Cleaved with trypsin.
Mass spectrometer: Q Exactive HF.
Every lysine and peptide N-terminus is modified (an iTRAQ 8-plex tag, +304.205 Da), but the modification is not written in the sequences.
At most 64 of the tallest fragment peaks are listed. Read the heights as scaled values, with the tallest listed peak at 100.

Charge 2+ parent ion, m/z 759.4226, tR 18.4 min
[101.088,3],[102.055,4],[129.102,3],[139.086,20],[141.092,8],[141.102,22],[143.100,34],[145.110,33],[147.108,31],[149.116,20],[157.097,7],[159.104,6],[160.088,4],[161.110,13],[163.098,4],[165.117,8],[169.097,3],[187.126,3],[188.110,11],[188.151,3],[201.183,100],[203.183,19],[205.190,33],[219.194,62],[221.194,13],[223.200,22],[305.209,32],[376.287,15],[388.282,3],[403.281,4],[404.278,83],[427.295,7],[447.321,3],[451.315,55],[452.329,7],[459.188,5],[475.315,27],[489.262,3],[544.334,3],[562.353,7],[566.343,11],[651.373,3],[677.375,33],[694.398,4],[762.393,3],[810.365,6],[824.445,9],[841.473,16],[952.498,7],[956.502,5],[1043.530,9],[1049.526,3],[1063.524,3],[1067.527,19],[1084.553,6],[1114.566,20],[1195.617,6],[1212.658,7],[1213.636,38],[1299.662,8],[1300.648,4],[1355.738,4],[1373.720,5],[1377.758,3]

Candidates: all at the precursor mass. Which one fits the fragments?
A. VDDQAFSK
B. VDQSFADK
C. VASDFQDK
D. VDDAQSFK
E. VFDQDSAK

Best fit: C

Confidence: 99%
Fragment assignments:
451.315,y1
566.343,y2
694.398,y3
841.473,y4
956.502,y5
1043.530,y6
1114.566,y7
404.278,b1
475.315,b2
562.353,b3
677.375,b4
824.445,b5
952.498,b6
1067.527,b7
544.334,b3-H2O
1049.526,b7-H2O
376.287,a1
447.321,a2
305.209,tag ion